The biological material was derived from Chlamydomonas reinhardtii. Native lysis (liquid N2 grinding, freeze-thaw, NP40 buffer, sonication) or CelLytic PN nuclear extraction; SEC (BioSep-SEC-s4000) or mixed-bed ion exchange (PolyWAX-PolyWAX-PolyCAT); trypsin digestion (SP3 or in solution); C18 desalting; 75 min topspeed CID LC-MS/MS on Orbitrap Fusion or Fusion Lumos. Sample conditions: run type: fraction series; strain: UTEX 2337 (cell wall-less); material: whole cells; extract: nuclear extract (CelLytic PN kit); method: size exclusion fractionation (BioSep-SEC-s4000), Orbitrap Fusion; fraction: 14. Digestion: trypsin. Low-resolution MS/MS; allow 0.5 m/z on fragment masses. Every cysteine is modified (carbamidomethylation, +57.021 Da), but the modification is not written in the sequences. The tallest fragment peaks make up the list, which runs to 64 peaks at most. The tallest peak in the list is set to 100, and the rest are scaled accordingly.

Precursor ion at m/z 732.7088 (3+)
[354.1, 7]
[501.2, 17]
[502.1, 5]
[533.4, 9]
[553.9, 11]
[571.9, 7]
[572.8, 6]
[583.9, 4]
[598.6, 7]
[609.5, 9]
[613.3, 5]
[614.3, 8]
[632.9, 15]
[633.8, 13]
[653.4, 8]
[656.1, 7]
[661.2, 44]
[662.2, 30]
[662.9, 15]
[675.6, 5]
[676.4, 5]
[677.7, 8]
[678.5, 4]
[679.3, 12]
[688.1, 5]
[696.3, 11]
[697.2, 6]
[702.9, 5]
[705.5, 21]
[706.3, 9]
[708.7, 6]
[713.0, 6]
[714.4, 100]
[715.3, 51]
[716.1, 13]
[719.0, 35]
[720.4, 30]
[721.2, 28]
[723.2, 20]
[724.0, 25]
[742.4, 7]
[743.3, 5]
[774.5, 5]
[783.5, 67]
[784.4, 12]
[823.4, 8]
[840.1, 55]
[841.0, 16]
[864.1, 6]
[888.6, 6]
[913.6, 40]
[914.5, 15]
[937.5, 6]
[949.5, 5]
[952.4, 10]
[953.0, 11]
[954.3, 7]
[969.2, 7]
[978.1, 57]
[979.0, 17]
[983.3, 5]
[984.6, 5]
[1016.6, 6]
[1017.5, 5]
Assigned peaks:
b3-NH3 354.1
b8²⁺ or b4-NH3 501.2
y4 533.4
y14³⁺ 609.5
b5-H2O 613.3
b5-NH3 614.3
y10-H2O²⁺ 653.4
y5 661.2
y11²⁺ 719.0
b6-H2O 742.4
y12²⁺ 783.5
y13²⁺ 840.1
y14²⁺ 913.6
y7 937.5
y15²⁺ 978.1
Interpretation: QLEFLEIQEEYIKEEQK (confidence 99%)
Mods: none
Formula: C99H154N22O34
Precursor mass error: +2.2 ppm
Intensity explained: 37%
Bonds covered: 8 of 16
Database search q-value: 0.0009
Protein: 26S proteasome regulatory subunit 6B homolog (CHLRE_09g402450v5, A0A2K3DCQ1)
Residues: 46-62
Measured neutral mass: 2195.105 Da
Order not fixed by the main ion series: Q1-L2, I7-E10, Y11-I12, E14-K17